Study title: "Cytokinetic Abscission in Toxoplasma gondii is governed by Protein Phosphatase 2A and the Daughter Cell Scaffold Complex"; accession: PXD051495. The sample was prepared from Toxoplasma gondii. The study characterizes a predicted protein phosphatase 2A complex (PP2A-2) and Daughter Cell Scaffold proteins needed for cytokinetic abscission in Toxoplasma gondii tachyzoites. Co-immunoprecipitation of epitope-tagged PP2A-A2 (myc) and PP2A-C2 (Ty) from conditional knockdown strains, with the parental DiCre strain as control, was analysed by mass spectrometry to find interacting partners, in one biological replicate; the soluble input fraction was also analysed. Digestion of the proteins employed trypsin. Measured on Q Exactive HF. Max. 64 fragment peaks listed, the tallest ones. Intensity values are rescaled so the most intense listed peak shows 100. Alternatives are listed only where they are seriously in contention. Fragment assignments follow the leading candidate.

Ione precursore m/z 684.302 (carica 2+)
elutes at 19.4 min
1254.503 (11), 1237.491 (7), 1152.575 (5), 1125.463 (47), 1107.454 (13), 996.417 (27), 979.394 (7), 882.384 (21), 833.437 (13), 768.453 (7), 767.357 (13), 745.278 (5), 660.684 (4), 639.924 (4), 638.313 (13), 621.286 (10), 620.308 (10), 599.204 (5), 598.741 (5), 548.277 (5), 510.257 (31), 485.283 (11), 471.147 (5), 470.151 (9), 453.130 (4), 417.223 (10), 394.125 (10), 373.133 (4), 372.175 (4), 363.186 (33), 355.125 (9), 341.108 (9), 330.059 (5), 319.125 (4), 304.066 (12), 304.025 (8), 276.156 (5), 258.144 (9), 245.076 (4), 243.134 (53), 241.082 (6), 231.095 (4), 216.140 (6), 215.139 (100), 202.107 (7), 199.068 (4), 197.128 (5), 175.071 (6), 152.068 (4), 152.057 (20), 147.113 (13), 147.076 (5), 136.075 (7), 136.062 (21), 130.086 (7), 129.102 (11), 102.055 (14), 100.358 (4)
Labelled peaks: {"y1 +K": 147.113, "y2 +E": 276.156, "y3 +S": 363.186, "y4 +F": 510.257, "y5 +Q": 638.313, "y6 +E": 767.357, "y7 +D": 882.384, "y8 +N": 996.417, "y9 +E": 1125.463, "y10 +E": 1254.503, "b2 +LE": 243.134, "b3 +E": 372.175, "y1-H2O": 129.102, "y1-NH3": 130.086, "y2-H2O": 258.144, "y5-H2O": 620.308, "y5-NH3": 621.286, "y8-NH3": 979.394, "y9-H2O": 1107.454, "y10-NH3": 1237.491, "a2": 215.139, "int DE": 245.076, "int EEN-H2O": 355.125, "int EEN": 373.133, "Imm-E": 102.055, "a2 isotope": 216.140}
First choice: LEENDEQFSEK (99%)
Modified residues: none
Formula: C57H86N14O25
Calculated mass: 1366.5889 Da
Share of listed intensity explained: 68%
Backbone bonds with an ion: 10 of 10
Protein match: Thioredoxin domain-containing protein (TGME49_269950, S8EY87)
Residues: 232-242
Observed mass: 1366.589 Da